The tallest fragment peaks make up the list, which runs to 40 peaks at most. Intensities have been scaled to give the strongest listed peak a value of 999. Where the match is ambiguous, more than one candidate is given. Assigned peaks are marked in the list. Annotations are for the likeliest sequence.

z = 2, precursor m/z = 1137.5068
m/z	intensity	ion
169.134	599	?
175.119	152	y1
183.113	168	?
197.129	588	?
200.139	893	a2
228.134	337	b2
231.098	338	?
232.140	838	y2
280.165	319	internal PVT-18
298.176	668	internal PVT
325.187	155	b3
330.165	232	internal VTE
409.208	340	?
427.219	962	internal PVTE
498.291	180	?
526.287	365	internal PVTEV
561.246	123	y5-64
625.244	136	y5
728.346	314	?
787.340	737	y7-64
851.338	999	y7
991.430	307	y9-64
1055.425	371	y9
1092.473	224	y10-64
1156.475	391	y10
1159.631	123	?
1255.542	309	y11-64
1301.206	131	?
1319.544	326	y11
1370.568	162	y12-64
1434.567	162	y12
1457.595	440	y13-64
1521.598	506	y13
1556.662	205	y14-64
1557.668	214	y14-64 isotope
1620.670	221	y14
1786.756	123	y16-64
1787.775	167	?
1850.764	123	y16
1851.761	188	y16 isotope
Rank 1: NIPVTEVSDYTGFPEMM(ox)DGR
Confidence: weak, 55%
Close rivals: NIPVTEVSDYTGFPEM(ox)MDGR (weak, 45%)
Positional isomers that this scan does not fully resolve.
From protein: Bifunctional purine biosynthesis protein PurH (purH, B6ENA8)
Protein positions: 48-67
Precursor neutral mass: 2272.999 Da

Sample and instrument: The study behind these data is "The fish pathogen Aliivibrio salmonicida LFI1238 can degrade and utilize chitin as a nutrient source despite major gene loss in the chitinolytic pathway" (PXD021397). This one is from Aliivibrio salmonicida LFI1238. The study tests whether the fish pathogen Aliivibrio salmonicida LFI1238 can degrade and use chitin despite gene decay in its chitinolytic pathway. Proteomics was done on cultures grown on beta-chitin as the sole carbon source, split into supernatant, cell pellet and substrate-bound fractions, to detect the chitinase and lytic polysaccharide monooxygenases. The sample: strain: LFI1238; medium: minimal medium with 1% beta-chitin as sole carbon source; time: mid-exponential phase. Digest: trypsin. Fragmentation was carried out by HCD, with Q Exactive as the instrument.